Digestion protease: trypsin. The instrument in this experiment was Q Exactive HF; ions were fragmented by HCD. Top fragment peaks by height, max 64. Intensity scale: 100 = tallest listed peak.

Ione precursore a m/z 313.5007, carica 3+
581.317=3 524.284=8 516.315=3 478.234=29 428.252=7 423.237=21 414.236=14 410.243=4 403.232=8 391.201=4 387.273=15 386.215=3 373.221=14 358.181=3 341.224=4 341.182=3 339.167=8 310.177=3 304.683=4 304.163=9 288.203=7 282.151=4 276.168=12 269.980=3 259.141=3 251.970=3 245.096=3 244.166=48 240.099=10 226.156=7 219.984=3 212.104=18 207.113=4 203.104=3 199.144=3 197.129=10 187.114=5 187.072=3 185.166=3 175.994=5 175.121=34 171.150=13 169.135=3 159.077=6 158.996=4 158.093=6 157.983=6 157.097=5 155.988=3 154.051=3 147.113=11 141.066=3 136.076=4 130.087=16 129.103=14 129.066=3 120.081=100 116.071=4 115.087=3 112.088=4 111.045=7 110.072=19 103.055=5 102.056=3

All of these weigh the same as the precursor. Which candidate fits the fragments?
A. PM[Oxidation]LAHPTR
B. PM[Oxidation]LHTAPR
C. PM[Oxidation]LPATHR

Pick A, PM[Oxidation]LAHPTR. Ion types: b and y; matched: 7 for A, 4 for B and 5 for C.

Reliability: fairly confident, 95%
Peak annotations:
| m/z | ion |
|---|---|
| 110.072 | immonium H |
| 112.088 | immonium R-NH3 |
| 158.093 | y1-NH3 |
| 175.121 | y1 |
| 187.114 | y3^2+ |
| 245.096 | b2 |
| 259.141 | y2-NH3 |
| 276.168 | y2 |
| 358.181 | b3 |
| 373.221 | y3 |
| 581.317 | y5 |